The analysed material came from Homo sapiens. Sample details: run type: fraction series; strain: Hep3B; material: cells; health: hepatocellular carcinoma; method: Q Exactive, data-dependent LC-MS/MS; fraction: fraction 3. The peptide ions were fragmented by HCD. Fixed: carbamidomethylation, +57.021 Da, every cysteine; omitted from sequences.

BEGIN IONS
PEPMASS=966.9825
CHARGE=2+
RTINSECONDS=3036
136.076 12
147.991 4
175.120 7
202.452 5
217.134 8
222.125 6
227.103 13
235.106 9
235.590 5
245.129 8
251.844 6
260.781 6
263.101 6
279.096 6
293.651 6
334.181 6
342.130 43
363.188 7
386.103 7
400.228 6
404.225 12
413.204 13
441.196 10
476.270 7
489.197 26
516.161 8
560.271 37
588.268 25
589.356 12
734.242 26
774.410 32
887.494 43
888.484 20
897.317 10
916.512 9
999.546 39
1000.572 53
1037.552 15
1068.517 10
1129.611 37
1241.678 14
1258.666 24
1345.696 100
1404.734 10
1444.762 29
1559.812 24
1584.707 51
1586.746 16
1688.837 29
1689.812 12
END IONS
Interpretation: FPEDVSEELIQEITQR (almost certain, 99%)
Modified residues: none
Chemical formula: C84H133N21O31
Bonds covered: 10 of 15
Protein: Radixin (RDX, P35241)
Position in protein: 85-100
Protein's organism: Homo sapiens
Residues the ladder does not order: F1-P2, E3-D4, Q11-I13, T14-Q15
Explained peaks: 1345.696: y11 | 1000.572: y8 | 342.130: internal PED | 887.494: y7 | 560.271: a5 | 1129.611: y9 | 774.410: y6 | 1688.837: y14 | 1444.762: y12 | 489.197: b4 | 588.268: b5 | 1258.666: y10 | 227.103: internal PE | 404.225: y3 | 441.196: internal PEDV | 217.134: a2 | 245.129: b2 | 175.120: y1